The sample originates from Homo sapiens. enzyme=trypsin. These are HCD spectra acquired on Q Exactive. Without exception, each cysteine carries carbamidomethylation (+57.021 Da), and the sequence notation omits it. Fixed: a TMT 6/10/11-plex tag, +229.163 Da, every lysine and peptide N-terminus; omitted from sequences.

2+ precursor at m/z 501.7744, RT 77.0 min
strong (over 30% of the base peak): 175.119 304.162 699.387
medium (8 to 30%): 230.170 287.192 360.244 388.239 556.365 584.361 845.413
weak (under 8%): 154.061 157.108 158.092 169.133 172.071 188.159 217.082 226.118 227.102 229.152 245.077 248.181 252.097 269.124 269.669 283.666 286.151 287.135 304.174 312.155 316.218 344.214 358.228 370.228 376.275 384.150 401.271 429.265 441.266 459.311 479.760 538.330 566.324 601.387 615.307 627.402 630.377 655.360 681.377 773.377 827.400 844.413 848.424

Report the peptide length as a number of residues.
It contains 7 residues.

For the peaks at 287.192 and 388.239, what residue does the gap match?
Observed difference: 101.047. Matching residue: threonine (T). Residue mass: 101.048.

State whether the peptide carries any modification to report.
None.

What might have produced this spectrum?
GTPVDER - almost certain

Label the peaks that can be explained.
y1 175.12 | y2 304.16 | y5 615.31 | b1 287.19 | b2 388.24 | b4 584.36 | b5 699.39 | y1-H2O 157.11 | y1-NH3 158.09 | y2-H2O 286.15 | y2-NH3 287.14 | b2-H2O 370.23 | b5-H2O 681.38 | a2 360.24 | a4 556.37 | internal-DE-CO 217.08 | internal-DE 245.08 | internal-PVD 312.16 | tag ion 230.17

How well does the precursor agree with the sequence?
The deviation from the calculated m/z of 501.7745 is -0.2 ppm.

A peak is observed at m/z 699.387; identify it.
At m/z 699.387: b5, corresponding to the first 5 residues (GTPVD), charge 1+.